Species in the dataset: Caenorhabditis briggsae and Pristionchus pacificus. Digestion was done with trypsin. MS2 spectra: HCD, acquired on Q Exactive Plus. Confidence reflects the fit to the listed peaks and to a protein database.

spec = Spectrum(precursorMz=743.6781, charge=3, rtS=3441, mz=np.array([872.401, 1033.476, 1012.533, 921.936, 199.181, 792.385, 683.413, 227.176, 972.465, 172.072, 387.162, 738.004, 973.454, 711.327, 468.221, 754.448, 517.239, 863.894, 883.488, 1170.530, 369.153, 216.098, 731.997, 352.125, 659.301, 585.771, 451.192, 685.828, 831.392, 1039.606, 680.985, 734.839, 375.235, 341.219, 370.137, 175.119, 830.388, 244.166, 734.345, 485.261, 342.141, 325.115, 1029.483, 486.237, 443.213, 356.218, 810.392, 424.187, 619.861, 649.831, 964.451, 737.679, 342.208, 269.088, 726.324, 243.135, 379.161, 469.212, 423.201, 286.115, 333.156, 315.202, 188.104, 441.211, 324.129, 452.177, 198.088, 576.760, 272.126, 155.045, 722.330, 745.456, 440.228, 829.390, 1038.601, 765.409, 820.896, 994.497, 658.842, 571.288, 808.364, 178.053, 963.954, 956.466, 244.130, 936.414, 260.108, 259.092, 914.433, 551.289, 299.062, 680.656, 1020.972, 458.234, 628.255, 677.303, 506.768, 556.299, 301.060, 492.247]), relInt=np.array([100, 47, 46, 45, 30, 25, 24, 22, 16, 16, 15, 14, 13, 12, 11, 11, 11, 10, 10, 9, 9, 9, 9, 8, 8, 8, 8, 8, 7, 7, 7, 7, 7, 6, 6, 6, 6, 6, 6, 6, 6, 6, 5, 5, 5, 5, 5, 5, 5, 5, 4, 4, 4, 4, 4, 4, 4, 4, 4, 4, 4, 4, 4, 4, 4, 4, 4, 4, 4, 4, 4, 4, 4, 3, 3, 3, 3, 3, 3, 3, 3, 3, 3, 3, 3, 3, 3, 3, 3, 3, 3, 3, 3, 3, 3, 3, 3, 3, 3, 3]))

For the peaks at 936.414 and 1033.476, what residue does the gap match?
That is a gap of 97.062, so it matches proline (P) (residue mass 97.053).

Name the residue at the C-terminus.
Arginine, written R.

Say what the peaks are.
b2-NH3 at 155.05 | b2 at 172.07 | y1 at 175.12 | int. NT-CO at 188.10 | int. NT-H2O at 198.09 | int. NT at 216.10 | int. VC[Carbamidomethyl] at 260.11 | b3-NH3 at 269.09 | b3 at 286.12 | b4-H2O at 369.15 | b4-NH3 at 370.14 | y3 at 375.24 | b4 at 387.16 | a5 at 458.23 | b5-H2O at 468.22 | b5 at 486.24 | y10²⁺ at 517.24 | y11-H2O²⁺ at 576.76 | y11²⁺ at 585.77 | b6-H2O at 628.26 | y13²⁺ at 685.83 | b14²⁺ at 711.33 | y14-NH3²⁺ at 734.35 | p-H2O³⁺ at 737.68 | p-NH3³⁺ at 738.00 | y15²⁺ at 792.39 | y7 at 808.36 | y16-NH3²⁺ at 863.89 | y16²⁺ at 872.40 | y17²⁺ at 921.94 | y9 at 936.41 | y18-NH3²⁺ at 963.95 | y18-NH3²⁺ isotope at 964.45 | y18²⁺ at 972.47 | y19-NH3²⁺ at 1020.97 | y19²⁺ at 1029.48 | y10 at 1033.48 | y11 at 1170.53

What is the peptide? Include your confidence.
* GNNTVC[Carbamidomethyl]VNSLHPGAC[Carbamidomethyl]ASDLSR - 0.99

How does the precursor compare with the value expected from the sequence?
The m/z should be 743.6760 in theory, so the error is +2.8 ppm.